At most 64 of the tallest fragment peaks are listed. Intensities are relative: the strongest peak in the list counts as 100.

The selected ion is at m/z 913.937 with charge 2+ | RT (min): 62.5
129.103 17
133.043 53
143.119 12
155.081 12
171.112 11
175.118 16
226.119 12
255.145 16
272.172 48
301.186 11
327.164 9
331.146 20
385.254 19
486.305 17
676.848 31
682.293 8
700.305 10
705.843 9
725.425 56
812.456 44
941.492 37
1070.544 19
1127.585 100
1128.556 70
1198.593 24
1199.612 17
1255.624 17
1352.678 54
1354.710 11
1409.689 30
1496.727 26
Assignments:
  133.04 immonium C(cam)
  143.12 a2
  155.08 int GP
  171.11 b2
  175.12 y1
  226.12 int PGA
  255.15 y2-NH3
  272.17 y2
  327.16 int SPAA
  331.15 b3
  385.25 y3
  486.31 y4
  676.85 y14^2+
  682.29 b8-H2O
  700.31 b8
  725.43 y7
  812.46 y8
  941.49 y9
  1070.54 y10
  1127.59 y11
  1198.59 y12
  1255.62 y13
  1352.68 y14
  1409.69 y15
  1496.73 y16
Proposed sequence: GLC(cam)SGPGAGEESPAATLPR
Estimated probability: 99%
PTMs: carbamidomethylation on C3
Intensity explained: 84%
Bonds covered: 15 of 18
Protein: Membrane-associated progesterone receptor component 2 (Pgrmc2, Q5XIU9)
Order not shown by the fragments: G1-L2, P13-A15

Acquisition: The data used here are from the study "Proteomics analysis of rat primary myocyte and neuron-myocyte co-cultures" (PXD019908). Sample species: Rattus norvegicus. Experimental condition: material: neonatal cardiomyocyte and sympathetic neuron co-culture cells; treatment: co-culture with sympathetic stellate neurons. The digesting enzyme was trypsin. Mass spectrometer: Q Exactive.